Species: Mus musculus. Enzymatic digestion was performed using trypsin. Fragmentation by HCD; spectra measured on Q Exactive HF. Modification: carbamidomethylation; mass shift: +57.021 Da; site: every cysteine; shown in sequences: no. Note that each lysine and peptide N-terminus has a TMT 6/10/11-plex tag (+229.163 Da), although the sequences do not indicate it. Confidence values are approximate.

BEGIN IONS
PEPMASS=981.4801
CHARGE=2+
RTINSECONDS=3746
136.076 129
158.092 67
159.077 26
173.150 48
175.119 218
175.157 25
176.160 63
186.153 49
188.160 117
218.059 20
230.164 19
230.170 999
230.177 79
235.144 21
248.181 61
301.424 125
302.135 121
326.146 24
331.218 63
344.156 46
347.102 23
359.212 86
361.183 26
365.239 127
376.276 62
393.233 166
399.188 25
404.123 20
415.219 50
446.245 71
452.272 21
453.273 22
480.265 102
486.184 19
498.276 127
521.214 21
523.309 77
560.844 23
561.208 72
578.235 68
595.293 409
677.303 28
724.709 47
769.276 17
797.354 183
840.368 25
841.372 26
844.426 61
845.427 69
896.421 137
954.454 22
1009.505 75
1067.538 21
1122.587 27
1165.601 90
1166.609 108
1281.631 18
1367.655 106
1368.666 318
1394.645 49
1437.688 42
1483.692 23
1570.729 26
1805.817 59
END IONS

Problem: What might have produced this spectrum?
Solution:
  YSN[Deamidated]SDVIIYVGCGER | 0.99

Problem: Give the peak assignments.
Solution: 175.119 y1; 361.183 y3; 521.214 y4; 578.235 y5; 677.303 y6; 840.368 y7; 1165.601 y10; 1367.655 y12; 393.233 b1; 480.265 b2; 595.293 b3; 797.354 b5; 896.421 b6; 1009.505 b7; 1122.587 b8; 158.092 y1-17; 344.156 y3-17; 561.208 y5-17; 365.239 a1; 452.272 a2; 302.135 int. SDV; 347.102 int. CGE; 404.123 int. GCGE; 415.219 int. SDVI; 136.076 imm(Y); 230.170 whole tag; 841.372 y7 isotope; 1166.609 y10 isotope

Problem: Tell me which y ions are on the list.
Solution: y1, y3, y4, y5, y6, y7, y10 and y12.

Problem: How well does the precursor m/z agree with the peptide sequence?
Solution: The error is +2.7 ppm relative to the theoretical m/z of 981.4774.

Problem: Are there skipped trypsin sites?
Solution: None.

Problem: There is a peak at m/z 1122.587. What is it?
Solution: The annotation at m/z 1122.587 is b8, which stands for the first 8 residues (YSNSDVII), charge 1+.